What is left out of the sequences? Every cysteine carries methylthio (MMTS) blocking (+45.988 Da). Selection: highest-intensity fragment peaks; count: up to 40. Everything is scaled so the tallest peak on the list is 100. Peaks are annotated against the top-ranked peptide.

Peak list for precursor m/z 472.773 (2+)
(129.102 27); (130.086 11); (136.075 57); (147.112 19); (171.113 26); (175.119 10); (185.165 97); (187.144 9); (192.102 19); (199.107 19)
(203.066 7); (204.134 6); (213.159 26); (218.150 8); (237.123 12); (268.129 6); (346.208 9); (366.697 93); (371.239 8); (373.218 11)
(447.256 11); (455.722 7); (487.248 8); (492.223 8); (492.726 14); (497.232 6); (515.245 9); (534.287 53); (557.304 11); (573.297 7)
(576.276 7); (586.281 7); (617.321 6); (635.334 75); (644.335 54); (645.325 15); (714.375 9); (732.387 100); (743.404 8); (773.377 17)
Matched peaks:
147.11,y1 +K
218.15,y2 +A
346.21,y4 +GA
447.26,y5 +T
534.29,y6 +S
635.33,y7 +T
732.39,y8 +P
366.70,y8++
213.16,b2 +IV
129.10,y1-H2O
130.09,y1-NH3
617.32,y7-H2O
714.38,y8-H2O
185.17,a2
171.11,PT-CO internal
199.11,PT internal
515.25,PTSTGA internal
Leading candidate: IVPTSTGAAK (prob. 0.99)
Intensity explained: 66%; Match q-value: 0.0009; Neutral mass: 943.531 Da; Order not shown by the fragments: I1-V2, G7-A8

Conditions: The biological source of the sample is Marchantia polymorpha. enzyme=trypsin. The peptide ions were fragmented by HCD; the mass spectrometer was Orbitrap Exploris 480.